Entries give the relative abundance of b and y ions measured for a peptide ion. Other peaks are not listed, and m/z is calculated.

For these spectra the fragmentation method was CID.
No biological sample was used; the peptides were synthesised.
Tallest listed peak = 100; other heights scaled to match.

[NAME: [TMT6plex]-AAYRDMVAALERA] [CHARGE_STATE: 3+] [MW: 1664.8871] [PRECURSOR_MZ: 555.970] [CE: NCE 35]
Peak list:
[710.876,100] b11^2
[589.813,58] b9^2
[646.355,58] b10^2
[403.722,42] b5^2
[630.357,38] y6
[535.308,23] b3
[788.927,23] b12^2
[860.466,19] y8
[246.156,15] y2
[346.208,15] b4^2
[488.283,15] y4
[518.776,15] b7^2
[729.425,15] y7
[469.242,12] b6^2
[647.832,12] y11^2
[683.351,12] y12^2
[372.244,8] b2
[975.493,8] y9
[301.207,4] b1
[559.320,4] y5

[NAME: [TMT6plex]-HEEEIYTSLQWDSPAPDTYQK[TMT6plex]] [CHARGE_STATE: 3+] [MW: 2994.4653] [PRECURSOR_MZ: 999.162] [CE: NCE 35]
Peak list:
[1148.615,100] y8
[924.436,96] b13^2
[980.525,62] y6
[1235.647,37] y9
[880.920,35] b12^2
[823.407,32] b11^2
[867.441,31] b5
[1350.674,30] y10
[730.367,27] b10^2
[1459.727,27] b10
[768.445,23] y4
[1030.504,23] b6
[490.766,22] y6^2
[574.811,21] y8^2
[1008.481,21] b15^2
[1131.552,18] b7
[1310.606,17] b20^2
[1331.668,15] b9
[667.398,14] y3
[1051.562,13] y7
[618.327,12] y9^2
[1114.521,12] b17^2
[1536.753,12] y11
[504.334,11] y2
[754.357,11] b4
[376.276,10] y1
[832.910,10] y12^2
[1246.576,10] b19^2
[1315.129,10] y20^2
[1165.045,8] b18^2
[1218.584,8] b8
[1847.865,8] b13
[515.756,7] b6^2
[566.280,7] b7^2
[1760.833,7] b12
[434.224,6] b5^2
[883.472,6] y5
[609.796,5] b8^2
[889.452,5] y13^2
[675.841,4] y10^2
[1645.806,4] b11
[377.682,3] b4^2
[625.314,3] b3
[666.338,3] b9^2
[932.968,3] y14^2
[972.962,3] b14^2
[983.491,3] y15^2
[1065.023,3] y16^2
[1664.812,3] y12
[526.285,2] y7^2
[1057.007,2] b16^2
[496.272,1] b2
[1121.565,1] y17^2

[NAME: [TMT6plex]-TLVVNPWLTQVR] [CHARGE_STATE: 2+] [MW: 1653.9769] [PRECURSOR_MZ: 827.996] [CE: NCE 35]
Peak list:
[1112.621,100] y9
[756.482,99] b5
[1013.553,93] y8
[543.370,90] b3
[899.510,90] y7
[642.439,73] b4
[444.302,63] b2
[1211.690,57] y10
[1324.774,41] y11
[331.218,32] b1
[1152.698,20] b8
[1039.614,16] b7
[1480.873,13] b11
[503.294,11] y4
[802.457,8] y6
[616.378,7] y5
[1253.745,6] b9
[1381.804,5] b10
[402.246,4] y3
[853.534,4] b6
[507.280,1] y8^2

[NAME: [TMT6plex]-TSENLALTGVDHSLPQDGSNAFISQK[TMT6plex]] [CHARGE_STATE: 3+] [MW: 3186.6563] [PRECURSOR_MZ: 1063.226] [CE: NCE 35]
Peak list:
[1520.791,100] y12
[1004.513,70] b17^2
[834.444,62] b14^2
[1180.652,61] y9
[777.902,36] b13^2
[1330.705,33] b11
[734.386,26] b12^2
[591.366,22] y3
[851.519,21] y5
[958.541,20] b7
[1299.156,19] b23^2
[760.899,18] y12^2
[929.486,18] y15^2
[1036.599,18] y7
[1116.610,15] b9
[1215.678,15] b10
[376.276,14] y1
[704.450,14] y4
[987.000,14] y16^2
[774.419,13] b5
[845.457,13] b6
[946.999,9] b16^2
[1169.080,9] b21^2
[1667.880,9] b14
[817.441,8] y13^2
[1033.024,8] b18^2
[1115.569,8] y19^2
[1242.614,8] b22^2
[1720.907,8] y14
[661.335,7] b4
[922.556,7] y6
[1133.561,7] b20^2
[1172.111,7] y20^2
[1207.629,7] y21^2
[1429.230,7] y25^2
[1633.875,7] y13
[1295.679,6] y10
[504.334,5] y2
[547.292,4] b3
[1123.631,4] y8
[1467.764,4] b12
[418.250,3] b2
[860.957,3] y14^2
[882.970,3] b15^2
[1264.171,3] y22^2
[1321.193,3] y23^2
[1076.540,2] b19^2
[1406.701,2] b25^2
[1423.738,2] y11
[1554.796,2] b13
[1857.966,2] y15
[461.782,1] y6^2
[518.803,1] y7^2

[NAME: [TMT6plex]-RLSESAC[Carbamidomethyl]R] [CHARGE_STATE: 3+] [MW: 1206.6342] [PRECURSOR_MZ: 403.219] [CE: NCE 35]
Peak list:
[386.271,100] b1
[493.219,25] y4
[517.269,24] b7^2
[437.253,14] b6^2
[175.119,12] y1
[358.219,12] b4^2
[335.150,8] y2
[193.639,6] b1^2
[355.150,6] y6^2
[247.113,4] y4^2
[293.697,4] b3^2
[622.261,4] y5
[411.692,3] y7^2
[709.293,3] y6
[250.181,1] b2^2
[586.387,1] b3

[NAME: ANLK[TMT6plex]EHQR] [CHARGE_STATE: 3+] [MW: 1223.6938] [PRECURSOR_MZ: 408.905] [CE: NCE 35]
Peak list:
[463.772,100] y5^2
[393.240,80] b5^2
[520.314,69] y6^2
[569.279,44] y4
[440.236,36] y3
[186.087,28] b2
[303.178,25] y2
[525.798,24] b7^2
[461.769,23] b6^2
[328.718,16] b4^2
[175.119,14] y1
[299.171,13] b3
[577.336,13] y7^2
[220.622,11] y3^2
[285.143,6] y4^2
[785.472,6] b5
[656.429,5] b4
[152.092,2] y2^2

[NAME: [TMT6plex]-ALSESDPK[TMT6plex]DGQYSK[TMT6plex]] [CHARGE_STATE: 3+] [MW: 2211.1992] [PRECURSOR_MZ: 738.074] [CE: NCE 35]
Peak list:
[690.898,100] y8^2
[832.425,36] b6
[701.385,18] b9^2
[811.451,9] y5
[630.366,2] b4
[717.398,2] b5
[899.965,2] y12^2
[956.507,2] y13^2
[301.207,1] b1
[414.291,1] b2
[626.371,1] y3
[926.478,1] y6

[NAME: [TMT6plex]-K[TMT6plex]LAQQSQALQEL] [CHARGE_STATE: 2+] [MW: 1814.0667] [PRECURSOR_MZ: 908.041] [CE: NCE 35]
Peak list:
[657.401,100] b8^2
[777.972,98] b10^2
[842.493,94] b11^2
[713.943,88] b9^2
[621.882,53] b7^2
[1027.666,18] b5
[1426.878,13] b9
[1313.794,12] b8
[1242.757,11] b7
[700.512,9] b2
[1114.698,7] b6
[557.853,6] b6^2
[788.415,3] y7
[1115.569,3] y10
[389.203,2] y3
[502.287,2] y4
[573.324,2] y5
[771.549,2] b3
[916.473,2] y8
[587.428,1] b1
[701.383,1] y6